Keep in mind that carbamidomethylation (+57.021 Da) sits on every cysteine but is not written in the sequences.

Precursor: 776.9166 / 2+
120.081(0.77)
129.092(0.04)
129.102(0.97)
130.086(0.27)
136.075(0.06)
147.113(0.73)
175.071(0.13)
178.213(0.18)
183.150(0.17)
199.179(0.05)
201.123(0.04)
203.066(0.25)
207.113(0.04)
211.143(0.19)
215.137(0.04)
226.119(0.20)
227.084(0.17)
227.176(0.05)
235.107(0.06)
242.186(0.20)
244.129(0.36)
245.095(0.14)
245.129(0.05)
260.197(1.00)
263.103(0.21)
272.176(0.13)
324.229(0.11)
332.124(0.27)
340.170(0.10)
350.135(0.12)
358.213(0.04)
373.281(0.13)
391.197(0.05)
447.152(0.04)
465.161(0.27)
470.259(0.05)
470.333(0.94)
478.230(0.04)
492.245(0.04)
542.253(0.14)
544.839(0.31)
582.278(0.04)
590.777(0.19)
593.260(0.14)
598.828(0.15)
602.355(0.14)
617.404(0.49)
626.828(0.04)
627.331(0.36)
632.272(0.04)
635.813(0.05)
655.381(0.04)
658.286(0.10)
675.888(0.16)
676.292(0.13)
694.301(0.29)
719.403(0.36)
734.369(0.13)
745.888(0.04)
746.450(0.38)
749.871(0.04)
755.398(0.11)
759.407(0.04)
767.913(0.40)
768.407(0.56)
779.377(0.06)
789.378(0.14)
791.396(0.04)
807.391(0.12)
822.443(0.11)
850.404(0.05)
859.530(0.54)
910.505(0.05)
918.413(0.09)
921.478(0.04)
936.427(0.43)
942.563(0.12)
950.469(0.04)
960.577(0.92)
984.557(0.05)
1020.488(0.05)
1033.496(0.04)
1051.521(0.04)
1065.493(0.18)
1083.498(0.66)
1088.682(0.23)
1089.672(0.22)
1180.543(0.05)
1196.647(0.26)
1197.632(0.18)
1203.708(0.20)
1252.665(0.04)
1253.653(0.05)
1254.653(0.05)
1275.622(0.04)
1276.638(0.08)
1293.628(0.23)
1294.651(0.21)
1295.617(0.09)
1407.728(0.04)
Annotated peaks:
m/z 120.081: F immonium
m/z 129.102: y1-H2O+
m/z 130.086: y1-NH3+
m/z 147.113: y1+
m/z 175.071: a2+
m/z 183.150: int(PI-CO)
m/z 199.179: int(IL-CO)
m/z 203.066: b2+
m/z 207.113: int(SF-CO)
m/z 211.143: int(PI)
m/z 215.137: int(TI)
m/z 227.176: int(IL)
m/z 235.107: int(SF)
m/z 242.186: y2-H2O+
m/z 244.129: int(DK)
m/z 245.129: int(FP)
m/z 260.197: y2+
m/z 263.103: int(FD)
m/z 324.229: int(PIL)
m/z 332.124: b3-H2O+
m/z 350.135: b3+
m/z 358.213: int(FPI)
m/z 373.281: y3+
m/z 391.197: int(FDK)
m/z 447.152: b4-H2O+
m/z 465.161: b4+
m/z 470.333: y4+
m/z 478.230: int(SFDK)
m/z 492.245: int(FDKT)
m/z 542.253: b9++
m/z 544.839: y9++
m/z 590.777: b10++
m/z 593.260: b5+
m/z 602.355: y10++
m/z 617.404: y5+
m/z 675.888: y11++
m/z 676.292: b6-H2O+
m/z 694.301: b6+
m/z 719.403: y12++
m/z 746.450: y6+
m/z 767.913: precursor-H2O++
m/z 768.407: precursor-NH3++
m/z 789.378: b7-H2O+
m/z 807.391: b7+
m/z 859.530: y7+
m/z 918.413: b8-H2O+
m/z 936.427: b8+
m/z 942.563: y8-H2O+
m/z 960.577: y8+
m/z 1065.493: b9-H2O+
m/z 1083.498: b9+
m/z 1088.682: y9+
m/z 1089.672: y9+ 13C
m/z 1180.543: b10+
m/z 1203.708: y10+
m/z 1275.622: b11-H2O+
m/z 1293.628: b11+
m/z 1294.651: b11+ 13C
Candidate peptides: {"DSFDKTIEFPILK": "99%"}
Modified residues: none
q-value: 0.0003
Measured neutral mass: 1551.819 Da
Cleavage: one end was not made by the enzyme
Order not shown by the fragments: none

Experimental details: Experimental condition: run type: standard; material: synthetic tryptic peptide pool. MS/MS on Orbitrap Fusion ETD, fragmentation by HCD. No biological sample was used; the peptides were synthesised.